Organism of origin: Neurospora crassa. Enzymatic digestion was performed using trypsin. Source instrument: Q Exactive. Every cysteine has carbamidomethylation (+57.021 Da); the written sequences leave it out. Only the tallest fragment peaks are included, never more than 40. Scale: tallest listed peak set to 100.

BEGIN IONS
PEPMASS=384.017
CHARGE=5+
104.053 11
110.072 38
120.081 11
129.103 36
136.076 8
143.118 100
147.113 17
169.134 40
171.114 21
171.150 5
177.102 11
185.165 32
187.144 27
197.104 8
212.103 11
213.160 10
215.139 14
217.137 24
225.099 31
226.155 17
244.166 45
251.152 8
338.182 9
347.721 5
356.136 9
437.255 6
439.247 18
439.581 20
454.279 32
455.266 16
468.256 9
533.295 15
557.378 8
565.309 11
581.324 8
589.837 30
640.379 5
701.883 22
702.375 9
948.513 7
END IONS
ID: AVVLMSHLGRPDGKPNPK (99%)
PTMs: none
Theoretical neutral mass: 1915.0462 Da
Explained intensity: 70%
Bonds covered: 9 of 17
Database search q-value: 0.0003
Source protein: Phosphoglycerate kinase (pgk-1, P38667)
Taxon: Neurospora crassa
Neutral mass: 1915.049 Da
Annotated peaks:
M immonium 104.053
H immonium 110.072
y1-H2O 129.103
a2 143.118
y1 147.113
b2 171.114
internal VL-CO 185.165
internal SH-CO 197.104
internal PN 212.103
internal VL 213.160
internal SH 225.099
y2-H2O 226.155
y2 244.166
internal HL 251.152
internal SHL 338.182
y4-H2O 437.255
y12³⁺ 439.247
y12³⁺ 13C 439.581
y4 455.266
y13³⁺ 468.256
y10²⁺ 533.295
y11²⁺ 589.837
y6 640.379
y13²⁺ 701.883